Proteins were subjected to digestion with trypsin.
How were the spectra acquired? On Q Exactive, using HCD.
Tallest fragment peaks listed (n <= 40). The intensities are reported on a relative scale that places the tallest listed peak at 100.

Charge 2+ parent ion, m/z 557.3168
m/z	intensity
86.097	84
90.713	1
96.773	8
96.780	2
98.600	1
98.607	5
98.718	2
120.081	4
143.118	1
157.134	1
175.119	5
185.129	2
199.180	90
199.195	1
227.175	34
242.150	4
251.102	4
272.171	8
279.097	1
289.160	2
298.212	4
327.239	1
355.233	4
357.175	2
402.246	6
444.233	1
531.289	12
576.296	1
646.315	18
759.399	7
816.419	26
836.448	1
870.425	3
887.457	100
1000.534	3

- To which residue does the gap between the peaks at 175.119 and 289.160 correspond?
  Observed difference: 114.041. Matching residue: asparagine (N). Residue mass: 114.043.

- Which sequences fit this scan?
  LIAGIDEINR
Reliability: very likely, 90%
Could also be: LIAGLDEINR - long shot, 10%
Mass alone cannot separate the I and L versions.

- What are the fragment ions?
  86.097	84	imm L/I
90.713	1	n/a
96.773	8	n/a
96.780	2	n/a
98.600	1	n/a
98.607	5	n/a
98.718	2	n/a
120.081	4	n/a
143.118	1	n/a
157.134	1	internal IA-28
175.119	5	y1
185.129	2	internal IA
199.180	90	a2
199.195	1	n/a
227.175	34	b2
242.150	4	internal IAG
251.102	4	n/a
272.171	8	n/a
279.097	1	n/a
289.160	2	y2
298.212	4	b3
327.239	1	a4
355.233	4	b4
357.175	2	internal EIN
402.246	6	y3
444.233	1	y8(2+)
531.289	12	y4
576.296	1	n/a
646.315	18	y5
759.399	7	y6
816.419	26	y7
836.448	1	n/a
870.425	3	y8-17
887.457	100	y8
1000.534	3	y9

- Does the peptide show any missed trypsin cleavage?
  Zero missed sites.

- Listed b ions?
  b2, b3 and b4.

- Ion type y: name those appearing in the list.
  y1, y2, y3, y4, y5, y6, y7, y8 and y9.

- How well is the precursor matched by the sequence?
  That is an error of +0.1 ppm, since the calculated m/z is 557.3168.